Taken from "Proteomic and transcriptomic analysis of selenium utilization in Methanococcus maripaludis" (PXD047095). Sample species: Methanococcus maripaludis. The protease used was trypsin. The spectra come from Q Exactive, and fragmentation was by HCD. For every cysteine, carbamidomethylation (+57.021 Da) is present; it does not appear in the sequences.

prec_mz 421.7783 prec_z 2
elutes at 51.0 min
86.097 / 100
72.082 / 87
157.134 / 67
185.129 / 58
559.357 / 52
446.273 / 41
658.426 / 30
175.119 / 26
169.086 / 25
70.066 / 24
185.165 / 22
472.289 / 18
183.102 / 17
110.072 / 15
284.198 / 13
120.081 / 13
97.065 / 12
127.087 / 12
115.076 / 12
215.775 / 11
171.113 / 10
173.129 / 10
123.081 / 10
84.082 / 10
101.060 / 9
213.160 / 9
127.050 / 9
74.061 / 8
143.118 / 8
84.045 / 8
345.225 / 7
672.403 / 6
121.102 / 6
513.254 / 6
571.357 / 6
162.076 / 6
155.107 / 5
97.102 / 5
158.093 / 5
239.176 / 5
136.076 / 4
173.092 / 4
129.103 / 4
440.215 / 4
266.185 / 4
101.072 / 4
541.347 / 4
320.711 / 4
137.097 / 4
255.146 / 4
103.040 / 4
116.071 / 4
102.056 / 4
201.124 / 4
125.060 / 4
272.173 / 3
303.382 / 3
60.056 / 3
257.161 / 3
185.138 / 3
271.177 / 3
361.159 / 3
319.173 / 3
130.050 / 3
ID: ALVLTAVR
Chance of being right: 99%
Mods: none
Chemical formula: C38H71N11O10
Mass error: +4.2 ppm
Intensity explained: 64%
Bond coverage: 5 of 7
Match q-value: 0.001
Protein: Small ribosomal subunit protein eS1 (rps3ae, Q6LZG0)
Protein's organism: Methanococcus maripaludis
Order not shown by the fragments: A1-L2, A6-V7
Explained peaks:
86.097 / 100 immonium L/I
72.082 / 87 immonium V
157.134 / 67 a2+
185.129 / 58 b2+
559.357 / 52 y5+
446.273 / 41 y4+
658.426 / 30 y6+
175.119 / 26 y1+
169.086 / 25 unassigned
70.066 / 24 unassigned
185.165 / 22 internal LV-CO
472.289 / 18 unassigned
183.102 / 17 unassigned
110.072 / 15 unassigned
284.198 / 13 b3+
120.081 / 13 unassigned
97.065 / 12 unassigned
127.087 / 12 unassigned
115.076 / 12 unassigned
215.775 / 11 unassigned
171.113 / 10 internal AV
173.129 / 10 unassigned
123.081 / 10 unassigned
84.082 / 10 unassigned
101.060 / 9 unassigned
213.160 / 9 internal LV
127.050 / 9 unassigned
74.061 / 8 immonium T
143.118 / 8 internal AV-CO
84.045 / 8 unassigned
345.225 / 7 y3+
672.403 / 6 unassigned
121.102 / 6 unassigned
513.254 / 6 unassigned
571.357 / 6 unassigned
162.076 / 6 unassigned
155.107 / 5 unassigned
97.102 / 5 unassigned
158.093 / 5 y1-NH3+
239.176 / 5 unassigned
136.076 / 4 unassigned
173.092 / 4 internal TA
129.103 / 4 unassigned
440.215 / 4 unassigned
266.185 / 4 b3-H2O+
101.072 / 4 unassigned
541.347 / 4 y5-H2O+
320.711 / 4 y6-H2O++
137.097 / 4 unassigned
255.146 / 4 unassigned
103.040 / 4 unassigned
116.071 / 4 unassigned
102.056 / 4 unassigned
201.124 / 4 unassigned
125.060 / 4 unassigned
272.173 / 3 unassigned
303.382 / 3 unassigned
60.056 / 3 unassigned
257.161 / 3 y2-NH3+
185.138 / 3 unassigned
271.177 / 3 y5-H2O++
361.159 / 3 unassigned
319.173 / 3 unassigned
130.050 / 3 unassigned